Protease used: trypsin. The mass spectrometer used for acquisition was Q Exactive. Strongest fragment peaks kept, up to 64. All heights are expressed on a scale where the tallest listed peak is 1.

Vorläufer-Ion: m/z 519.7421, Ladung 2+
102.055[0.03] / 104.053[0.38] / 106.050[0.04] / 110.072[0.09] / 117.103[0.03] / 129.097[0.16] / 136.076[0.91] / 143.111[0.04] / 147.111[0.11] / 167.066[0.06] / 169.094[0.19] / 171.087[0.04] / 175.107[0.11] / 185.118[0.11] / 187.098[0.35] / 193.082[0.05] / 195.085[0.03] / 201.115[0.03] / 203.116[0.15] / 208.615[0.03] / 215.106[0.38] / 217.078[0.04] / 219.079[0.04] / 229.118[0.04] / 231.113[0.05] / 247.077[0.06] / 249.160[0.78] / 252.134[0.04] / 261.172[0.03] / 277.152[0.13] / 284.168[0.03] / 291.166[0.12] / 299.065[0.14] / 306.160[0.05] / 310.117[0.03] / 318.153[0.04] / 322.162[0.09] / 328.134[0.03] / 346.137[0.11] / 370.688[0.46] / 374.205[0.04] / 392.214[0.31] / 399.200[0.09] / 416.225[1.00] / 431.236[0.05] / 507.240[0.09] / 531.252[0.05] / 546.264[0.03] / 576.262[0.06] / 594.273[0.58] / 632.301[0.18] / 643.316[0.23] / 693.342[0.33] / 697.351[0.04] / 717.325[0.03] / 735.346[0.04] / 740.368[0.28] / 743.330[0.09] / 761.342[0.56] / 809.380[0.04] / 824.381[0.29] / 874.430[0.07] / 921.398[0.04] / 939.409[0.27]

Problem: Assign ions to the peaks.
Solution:
147.111 y1 +K
291.166 y3 +GS
392.214 y4 +T
507.240 y5 +D
594.273 y6 +S
693.342 y7 +V
824.381 y8 +M
939.409 y9 +D
374.205 y4-H2O
576.262 y6-H2O
921.398 y9-H2O
328.134 b3-H2O
104.053 immonium M

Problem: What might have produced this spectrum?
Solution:
1. VDMVSDTGSK: 99%
Likely also present: EGIPPDQQR [z=2] - y3 431.236, y4 546.264, y5 643.316, y6 740.368